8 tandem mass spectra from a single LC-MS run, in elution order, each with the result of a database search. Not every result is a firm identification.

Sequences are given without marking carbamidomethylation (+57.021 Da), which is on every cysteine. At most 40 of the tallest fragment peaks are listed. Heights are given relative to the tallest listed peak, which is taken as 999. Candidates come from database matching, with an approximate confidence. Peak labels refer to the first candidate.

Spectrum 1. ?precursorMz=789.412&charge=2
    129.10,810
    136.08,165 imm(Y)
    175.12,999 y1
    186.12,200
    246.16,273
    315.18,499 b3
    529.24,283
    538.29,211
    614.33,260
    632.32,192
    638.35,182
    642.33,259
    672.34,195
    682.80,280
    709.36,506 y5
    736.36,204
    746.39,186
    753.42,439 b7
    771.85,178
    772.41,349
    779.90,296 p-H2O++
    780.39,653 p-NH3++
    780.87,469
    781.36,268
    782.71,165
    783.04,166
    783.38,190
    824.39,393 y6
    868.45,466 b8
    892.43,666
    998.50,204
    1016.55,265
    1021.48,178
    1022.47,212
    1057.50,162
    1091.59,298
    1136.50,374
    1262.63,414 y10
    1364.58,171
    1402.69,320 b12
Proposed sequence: SARPLLDDENYKR via the M+1 peak [leaning]

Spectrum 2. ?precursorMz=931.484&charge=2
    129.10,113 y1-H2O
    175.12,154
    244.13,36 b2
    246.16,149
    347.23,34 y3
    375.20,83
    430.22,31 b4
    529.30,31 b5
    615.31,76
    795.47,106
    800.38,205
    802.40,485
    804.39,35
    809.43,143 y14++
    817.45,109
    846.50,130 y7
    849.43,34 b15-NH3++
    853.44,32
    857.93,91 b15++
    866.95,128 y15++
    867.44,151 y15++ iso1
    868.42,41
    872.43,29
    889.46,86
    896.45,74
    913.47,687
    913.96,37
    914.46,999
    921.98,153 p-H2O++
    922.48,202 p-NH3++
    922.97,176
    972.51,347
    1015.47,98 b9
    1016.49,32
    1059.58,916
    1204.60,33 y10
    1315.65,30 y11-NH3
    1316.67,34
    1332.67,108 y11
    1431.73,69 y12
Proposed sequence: KDSVVQNEDTRLETVK via the M+1 peak [confident]
Modifications: none; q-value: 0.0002; Protein: Uncharacterized protein (A0A7M7LJU2); Protein positions: 228-243; Protein's organism: Nasonia vitripennis

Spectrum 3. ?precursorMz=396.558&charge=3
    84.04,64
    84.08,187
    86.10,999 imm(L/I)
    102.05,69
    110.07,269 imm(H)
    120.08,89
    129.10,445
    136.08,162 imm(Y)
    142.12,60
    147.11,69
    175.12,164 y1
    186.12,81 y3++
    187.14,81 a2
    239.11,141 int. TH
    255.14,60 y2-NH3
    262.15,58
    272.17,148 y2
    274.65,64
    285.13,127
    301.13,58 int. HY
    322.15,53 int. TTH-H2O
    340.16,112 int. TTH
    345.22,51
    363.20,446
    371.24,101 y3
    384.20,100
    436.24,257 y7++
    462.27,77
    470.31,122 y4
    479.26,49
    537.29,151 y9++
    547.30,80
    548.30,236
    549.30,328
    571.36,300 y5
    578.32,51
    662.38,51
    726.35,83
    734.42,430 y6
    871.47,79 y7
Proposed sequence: ITTHYTVVPR via the M+1 peak [confident]
Modifications: none; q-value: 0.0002; Protein: Electron transfer flavoprotein-ubiquinone oxidoreductase (100119918, A0A7M7G514); Protein positions: 31-40; Protein's organism: Nasonia vitripennis

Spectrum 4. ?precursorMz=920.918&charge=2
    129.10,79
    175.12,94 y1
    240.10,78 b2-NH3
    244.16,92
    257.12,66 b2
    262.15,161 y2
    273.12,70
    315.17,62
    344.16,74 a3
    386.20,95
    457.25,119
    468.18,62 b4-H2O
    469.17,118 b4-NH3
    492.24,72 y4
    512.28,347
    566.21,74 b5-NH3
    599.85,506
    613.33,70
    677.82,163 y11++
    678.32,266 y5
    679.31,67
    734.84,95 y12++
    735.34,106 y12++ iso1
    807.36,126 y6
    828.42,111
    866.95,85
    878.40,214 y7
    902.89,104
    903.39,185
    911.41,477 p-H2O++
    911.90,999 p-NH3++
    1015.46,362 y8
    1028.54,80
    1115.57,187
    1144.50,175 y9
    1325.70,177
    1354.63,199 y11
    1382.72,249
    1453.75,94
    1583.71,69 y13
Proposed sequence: QQDNPLEHAEWTESR via the M+1 peak [confident]
Modifications: none; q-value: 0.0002

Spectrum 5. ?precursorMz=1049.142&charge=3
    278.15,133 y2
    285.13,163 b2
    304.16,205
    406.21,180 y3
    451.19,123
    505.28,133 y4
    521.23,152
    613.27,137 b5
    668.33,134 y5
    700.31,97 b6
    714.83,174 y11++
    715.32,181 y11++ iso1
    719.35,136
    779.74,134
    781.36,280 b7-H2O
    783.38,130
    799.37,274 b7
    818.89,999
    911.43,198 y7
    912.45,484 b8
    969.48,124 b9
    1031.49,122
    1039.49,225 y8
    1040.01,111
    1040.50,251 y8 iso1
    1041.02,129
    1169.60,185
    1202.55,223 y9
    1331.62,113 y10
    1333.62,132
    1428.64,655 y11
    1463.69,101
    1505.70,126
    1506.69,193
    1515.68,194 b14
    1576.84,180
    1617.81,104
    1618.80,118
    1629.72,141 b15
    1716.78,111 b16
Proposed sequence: FHQEASVIGTTQDTNSPEYQENYVQMK via the M+1 peak [fairly confident]
Modifications: none; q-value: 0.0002

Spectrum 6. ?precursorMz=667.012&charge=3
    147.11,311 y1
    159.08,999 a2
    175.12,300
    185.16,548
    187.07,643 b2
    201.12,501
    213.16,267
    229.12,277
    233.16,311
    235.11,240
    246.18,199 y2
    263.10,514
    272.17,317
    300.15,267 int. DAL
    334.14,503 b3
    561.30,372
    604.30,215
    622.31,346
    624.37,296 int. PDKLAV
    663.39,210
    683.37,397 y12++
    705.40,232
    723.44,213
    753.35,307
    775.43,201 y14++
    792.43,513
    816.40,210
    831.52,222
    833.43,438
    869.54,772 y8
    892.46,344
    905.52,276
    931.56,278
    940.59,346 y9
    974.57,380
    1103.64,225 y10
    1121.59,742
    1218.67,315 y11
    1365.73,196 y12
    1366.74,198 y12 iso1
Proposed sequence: DAFDALFDYAPDKLAVVK via the M+1 peak [confident]
Modifications: none; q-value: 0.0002; Protein: Calponin-homology (CH) domain-containing protein (103316866, A0A7M7HDN2); Protein positions: 337-354; Protein's organism: Nasonia vitripennis

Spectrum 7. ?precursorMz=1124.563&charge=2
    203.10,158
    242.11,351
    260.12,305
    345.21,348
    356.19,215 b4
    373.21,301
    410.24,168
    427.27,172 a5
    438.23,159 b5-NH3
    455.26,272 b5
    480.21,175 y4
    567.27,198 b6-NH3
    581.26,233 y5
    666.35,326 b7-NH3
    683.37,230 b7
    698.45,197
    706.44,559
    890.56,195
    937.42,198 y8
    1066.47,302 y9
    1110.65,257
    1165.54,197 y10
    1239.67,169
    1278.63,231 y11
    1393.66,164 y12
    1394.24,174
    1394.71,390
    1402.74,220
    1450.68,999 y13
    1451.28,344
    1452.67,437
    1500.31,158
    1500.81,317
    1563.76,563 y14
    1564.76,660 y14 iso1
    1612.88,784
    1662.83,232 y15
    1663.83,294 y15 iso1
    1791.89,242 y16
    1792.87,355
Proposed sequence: ALGNVEVIGDLVENELTSMDK via the M+2 peak [confident]
Modifications: none; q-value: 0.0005

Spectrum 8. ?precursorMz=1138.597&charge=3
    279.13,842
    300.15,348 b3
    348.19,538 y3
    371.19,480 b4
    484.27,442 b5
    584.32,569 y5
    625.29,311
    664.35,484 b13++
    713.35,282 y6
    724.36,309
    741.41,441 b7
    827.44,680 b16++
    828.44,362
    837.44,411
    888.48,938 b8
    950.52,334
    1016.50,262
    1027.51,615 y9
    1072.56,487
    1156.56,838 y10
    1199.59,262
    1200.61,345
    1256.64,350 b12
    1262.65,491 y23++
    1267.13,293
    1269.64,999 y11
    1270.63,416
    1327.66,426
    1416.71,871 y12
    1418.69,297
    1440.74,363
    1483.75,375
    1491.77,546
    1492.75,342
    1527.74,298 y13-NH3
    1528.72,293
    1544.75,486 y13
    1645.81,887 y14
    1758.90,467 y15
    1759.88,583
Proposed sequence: ALDALKEFPVDGALNVLTQFLESNLEHVSNK via the M+2 peak [confident]
Modifications: none; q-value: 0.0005

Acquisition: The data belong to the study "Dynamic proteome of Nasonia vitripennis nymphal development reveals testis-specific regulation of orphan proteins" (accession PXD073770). The sample under study is from Nasonia vitripennis. Proteolysis: trypsin. Acquired on Q Exactive HF.